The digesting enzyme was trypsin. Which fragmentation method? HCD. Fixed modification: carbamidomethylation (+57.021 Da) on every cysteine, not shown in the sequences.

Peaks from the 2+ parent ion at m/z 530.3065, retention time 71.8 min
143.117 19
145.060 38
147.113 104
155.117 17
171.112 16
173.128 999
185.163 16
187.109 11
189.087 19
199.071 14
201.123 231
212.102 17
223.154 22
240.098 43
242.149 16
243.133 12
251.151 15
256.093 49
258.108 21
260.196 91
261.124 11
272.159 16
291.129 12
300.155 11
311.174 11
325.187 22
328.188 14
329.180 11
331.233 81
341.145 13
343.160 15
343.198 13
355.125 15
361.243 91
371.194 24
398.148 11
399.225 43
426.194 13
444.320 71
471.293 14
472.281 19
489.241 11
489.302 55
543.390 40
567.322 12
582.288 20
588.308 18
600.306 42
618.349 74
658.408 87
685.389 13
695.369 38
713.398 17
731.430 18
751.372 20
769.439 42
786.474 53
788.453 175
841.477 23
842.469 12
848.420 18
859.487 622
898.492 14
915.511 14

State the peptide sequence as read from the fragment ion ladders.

Precursor m/z = 530.3065, charge = 2+, neutral mass = 1058.598 Da.

y ions, from the C-terminus, starting at water plus a proton (19.018):
y1 147.113: +128.095 = K
y2 260.196: +113.083 = L/I
y3 361.243: +101.047 = T
y4 489.302: +128.059 = Q
y5 618.349: +129.047 = E
y6 731.430: +113.081 = L/I
y7 788.453: +57.023 = G
y8 859.487: +71.034 = A
Delta (MH+ - last y): 200.12 = perhaps L/I + S, or T + V (order unknown)

b series read N-terminus first; origin at a proton (1.007):
b2 201.123: +200.116 = perhaps L/I + S, or T + V (order unknown)
b3 272.159: +71.036 = A
b4 329.180: +57.021 = G

Combined: [200.116]AGLEQTLK. These steps give only the mass of each gap. L stands for leucine or isoleucine, which have the same mass.

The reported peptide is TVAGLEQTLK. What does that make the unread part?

200.116: TV, 200.116 by calculation
The peptide's calculated mass is 1058.597 Da.

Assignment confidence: 99%
Peaks accounted for: y1+ = 147.113 | y2+ = 260.196 | y3+ = 361.243 | y4+ = 489.302 | y5+ = 618.349 | y6+ = 731.430 | y7+ = 788.453 | y8+ = 859.487 | b2+ = 201.123 | b3+ = 272.159 | b4+ = 329.180 | y4-H2O+ = 471.293 | y4-NH3+ = 472.281 | y8-H2O+ = 841.477 | y8-NH3+ = 842.469 | b4-H2O+ = 311.174 | a2+ = 173.128 | int VA-CO = 143.117 | int VA = 171.112 | int EQ-H2O = 240.098 | int AGL = 242.149 | int LE = 243.133 | int EQ = 258.108 | int GLE = 300.155 | int QTL-H2O = 325.187 | int QTL = 343.198 | int LEQ = 371.194
Apparently also in the isolation window: GSEQDVIALK [z=2] - b2+ = 145.060 | y3+ = 331.233 | y4+ = 444.320 | y5+ = 543.390 | y6+ = 658.408 | y7+ = 786.474 | y8+ = 915.511